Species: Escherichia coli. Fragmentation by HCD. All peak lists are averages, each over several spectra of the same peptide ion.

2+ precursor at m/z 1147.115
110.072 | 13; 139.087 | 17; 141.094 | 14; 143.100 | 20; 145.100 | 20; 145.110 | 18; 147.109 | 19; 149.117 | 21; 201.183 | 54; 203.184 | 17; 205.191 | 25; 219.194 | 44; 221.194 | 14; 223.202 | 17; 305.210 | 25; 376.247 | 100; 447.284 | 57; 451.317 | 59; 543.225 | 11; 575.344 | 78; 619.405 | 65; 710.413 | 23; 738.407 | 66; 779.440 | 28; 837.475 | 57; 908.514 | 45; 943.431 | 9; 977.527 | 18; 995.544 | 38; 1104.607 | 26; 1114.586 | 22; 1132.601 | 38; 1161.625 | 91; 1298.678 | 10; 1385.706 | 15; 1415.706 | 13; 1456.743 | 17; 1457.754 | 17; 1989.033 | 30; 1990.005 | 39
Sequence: (+304.21)-AAQYVASHPGEVC(+57.02)PAK(+304.21)
Confidence in the match: 0.99
Bonds covered: 12 of 15
Protein match: Alkyl hydroperoxide reductase C (ahpC, P0AE08)
Order not fixed by the main ion series: P9-E11, P14-A15
Peaks accounted for: 376.247 b1, 1161.625 y8, 575.344 b3, 738.407 b4, 619.405 y3, 451.317 y1, 447.284 b2, 837.475 b5, 908.514 b6, 995.544 b7, 1132.601 b8, 779.440 y4, 1104.607 a8, 305.210 whole tag, 710.413 a4, 1114.586 b8-H2O, 977.527 b7-H2O, 1457.754 y11 M+1, 1456.743 y11, 1385.706 y10, 110.072 immonium H, 1415.706 b11, 543.225 PGEVC(+57.02) internal, 1298.678 y9